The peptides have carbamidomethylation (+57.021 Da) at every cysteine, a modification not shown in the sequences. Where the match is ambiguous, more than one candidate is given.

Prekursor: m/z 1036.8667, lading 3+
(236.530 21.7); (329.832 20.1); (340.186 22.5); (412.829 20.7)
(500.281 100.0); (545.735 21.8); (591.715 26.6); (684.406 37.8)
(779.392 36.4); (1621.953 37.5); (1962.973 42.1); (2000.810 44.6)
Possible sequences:
1) [-17.0265]-QAGTPLEVVWPKEGGIFWMDSLAIPANAK (60%)
Observed mass: 3107.578 Da
What each peak is:
- 500.281: y(5)
- 684.406: y(7)
- 779.392: b(8)
- 340.186: internal PLE

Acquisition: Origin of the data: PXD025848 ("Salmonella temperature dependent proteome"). The sample was prepared from Salmonella enterica subsp. enterica serovar Typhimurium str. 14028S. The sample was digested using trypsin. The peptides were measured on Q Exactive.